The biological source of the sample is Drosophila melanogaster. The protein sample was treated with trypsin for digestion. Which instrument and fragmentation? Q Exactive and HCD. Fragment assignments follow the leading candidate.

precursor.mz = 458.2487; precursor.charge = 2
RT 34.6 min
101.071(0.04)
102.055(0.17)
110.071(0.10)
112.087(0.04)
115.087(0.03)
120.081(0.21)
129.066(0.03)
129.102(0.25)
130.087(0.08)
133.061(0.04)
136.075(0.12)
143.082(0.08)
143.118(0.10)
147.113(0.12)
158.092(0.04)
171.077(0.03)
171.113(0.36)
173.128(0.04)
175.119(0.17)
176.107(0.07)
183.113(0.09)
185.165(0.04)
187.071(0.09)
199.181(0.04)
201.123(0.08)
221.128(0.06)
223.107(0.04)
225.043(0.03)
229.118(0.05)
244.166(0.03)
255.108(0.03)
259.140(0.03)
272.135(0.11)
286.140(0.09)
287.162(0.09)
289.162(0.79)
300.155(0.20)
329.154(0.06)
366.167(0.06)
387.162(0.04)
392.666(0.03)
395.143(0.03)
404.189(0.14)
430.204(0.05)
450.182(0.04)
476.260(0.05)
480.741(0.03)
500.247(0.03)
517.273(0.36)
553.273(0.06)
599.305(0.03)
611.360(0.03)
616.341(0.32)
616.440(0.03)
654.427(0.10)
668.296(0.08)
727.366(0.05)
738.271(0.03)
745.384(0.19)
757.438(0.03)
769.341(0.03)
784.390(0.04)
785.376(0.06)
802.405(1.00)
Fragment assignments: {"175.119": "y1 +R", "289.162": "y2 +N", "404.189": "y3 +D", "517.273": "y4 +L", "259.140": "y4^2+", "616.341": "y5 +V", "745.384": "y6 +E", "802.405": "y7 +G", "171.113": "b2 +IG", "300.155": "b3 +E", "158.092": "y1-17", "272.135": "y2-17", "387.162": "y3-17", "500.247": "y4-17", "784.390": "y7-18", "785.376": "y7-17", "143.118": "a2", "187.071": "int. GE", "201.123": "int. EV-28", "229.118": "int. EV", "286.140": "int. GEV", "102.055": "E immonium", "112.087": "R-17 immonium"}
Rank 1: IGEVLDNR 99%
PTMs: none | Elemental formula: C38H66N12O14 | Calculated mass: 914.4821 Da | Precursor mass error: +0.8 ppm | Share of listed intensity explained: 64% | Bond coverage: 7 of 7 | Precursor neutral mass: 914.483 Da